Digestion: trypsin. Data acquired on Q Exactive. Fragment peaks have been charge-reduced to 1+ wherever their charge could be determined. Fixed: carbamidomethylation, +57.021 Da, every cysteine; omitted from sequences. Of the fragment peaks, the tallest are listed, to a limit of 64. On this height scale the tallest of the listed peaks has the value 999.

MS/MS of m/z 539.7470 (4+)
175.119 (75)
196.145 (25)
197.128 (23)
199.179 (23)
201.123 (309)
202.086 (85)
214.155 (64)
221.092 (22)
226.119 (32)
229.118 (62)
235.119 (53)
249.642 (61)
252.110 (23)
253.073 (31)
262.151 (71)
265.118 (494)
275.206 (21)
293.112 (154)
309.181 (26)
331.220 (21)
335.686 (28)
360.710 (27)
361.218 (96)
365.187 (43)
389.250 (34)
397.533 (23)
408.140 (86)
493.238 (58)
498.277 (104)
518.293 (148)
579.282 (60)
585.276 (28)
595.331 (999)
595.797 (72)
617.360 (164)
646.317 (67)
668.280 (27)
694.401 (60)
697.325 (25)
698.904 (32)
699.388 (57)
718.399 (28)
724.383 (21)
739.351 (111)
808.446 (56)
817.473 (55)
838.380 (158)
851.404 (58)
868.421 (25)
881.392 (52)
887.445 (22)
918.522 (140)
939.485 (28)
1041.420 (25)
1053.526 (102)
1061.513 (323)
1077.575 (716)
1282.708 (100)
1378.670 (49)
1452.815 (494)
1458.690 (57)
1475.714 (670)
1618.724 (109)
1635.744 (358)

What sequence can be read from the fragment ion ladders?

The precursor at m/z 539.7470 with charge 4+ has a neutral mass of 2154.959 Da.

y ions, from the C-terminus, starting at water plus a proton (19.018):
y1 175.119: +156.101 = R
y2 262.151: +87.032 = S
y3 361.218: +99.067 = V
y4 498.277: +137.059 = H
y5 595.331: +97.054 = P
y6 694.401: +99.070 = V
y7 808.446: +114.045 = N
y8 939.485: +131.039 = M
y9 1053.526: +114.041 = N
y ion 1378.670: +325.144 = residues not identified by this step
y ion 1475.714: +97.044 = P
y ion 1635.744: +160.030 = C(+57.02)
Remainder from the last y ion to MH+: 520.22 = residues not identified by this step

Series: b; read from: N-terminus; start: a proton (1.007):
b2 293.112: +292.105 = a gap consistent with E + Y
b3 408.140: +115.028 = D

Between the cleavages of b 408.140 and y 1635.744, by the precursor mass: 113.09 = L/I

What the steps support is <292.105>DLCP<325.144>NMNVPHVSR; they leave the rest open. Mass does not tell L from I, so L stands for either.

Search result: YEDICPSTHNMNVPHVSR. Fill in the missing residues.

292.105 = YE (calculated 292.106)
325.144 = STH (calculated 325.139)
The whole peptide comes to 2154.958 Da, against 2154.959 measured.

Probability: 99%
Explained peaks: y1 = 175.119, int. VP = 197.128, int. DI-CO = 201.123, int. DI = 229.118, int. PH = 235.119, y4(2+) = 249.642, int. HN = 252.110, y2 = 262.151, a2 = 265.118, b2 = 293.112, y3 = 361.218, y10(3+) = 397.533, b3 = 408.140, y4 = 498.277, y5 = 595.331, y10(2+) = 595.797, y11(2+) = 646.317, int. PSTHNM = 668.280, y6 = 694.401, y7 = 808.446, y8 = 939.485, y9 = 1053.526, y12 = 1378.670, y13-NH3 = 1458.690, y13 = 1475.714, y14-NH3 = 1618.724, y14 = 1635.744